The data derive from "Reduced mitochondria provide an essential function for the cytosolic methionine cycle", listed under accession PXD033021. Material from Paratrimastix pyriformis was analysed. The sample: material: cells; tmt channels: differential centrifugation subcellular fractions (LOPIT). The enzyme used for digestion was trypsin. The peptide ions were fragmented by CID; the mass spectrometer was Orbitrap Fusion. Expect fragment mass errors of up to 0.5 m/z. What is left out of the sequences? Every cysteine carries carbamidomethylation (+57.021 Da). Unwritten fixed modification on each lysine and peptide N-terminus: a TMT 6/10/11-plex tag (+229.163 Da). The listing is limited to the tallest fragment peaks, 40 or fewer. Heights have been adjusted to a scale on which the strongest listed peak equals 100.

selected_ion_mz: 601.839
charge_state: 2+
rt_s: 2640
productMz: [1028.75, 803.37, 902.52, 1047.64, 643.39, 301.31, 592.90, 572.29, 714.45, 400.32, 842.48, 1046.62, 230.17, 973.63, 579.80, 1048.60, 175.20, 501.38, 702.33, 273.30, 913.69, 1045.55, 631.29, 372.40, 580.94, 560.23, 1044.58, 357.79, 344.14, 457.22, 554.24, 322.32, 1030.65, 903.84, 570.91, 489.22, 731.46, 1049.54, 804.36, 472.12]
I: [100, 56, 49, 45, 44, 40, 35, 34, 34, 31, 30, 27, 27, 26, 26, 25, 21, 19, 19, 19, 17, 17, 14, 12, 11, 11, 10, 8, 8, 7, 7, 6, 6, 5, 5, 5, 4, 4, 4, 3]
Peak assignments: {"y(1) +R": 175.20, "y(4) +QAD": 489.22, "y(5) +A": 560.23, "y(6) +A": 631.29, "y(7) +A": 702.33, "y(8) +T": 803.37, "y(9) +V": 902.52, "b(1) +A": 301.31, "b(2) +V": 400.32, "b(3) +T": 501.38, "b(4) +A": 572.29, "b(5) +A": 643.39, "b(6) +A": 714.45, "b(7) +Q": 842.48, "b(8) +A": 913.69, "b(9) +D": 1028.75, "y(3)-NH3": 344.14, "y(4)-NH3": 472.12, "b(4)-H2O": 554.24, "a(1)": 273.30, "a(2)": 372.40, "precursor-H2O²⁺": 592.90, "y(8)+i": 804.36}
Ranking:
1. AVTAAAQADR (confidence 0.99)
Elemental formula: C47[13C]4H88N15[15N]O17 | Bonds covered: 9 of 9 | Species: Paratrimastix pyriformis | Neutral mass: 1201.663 Da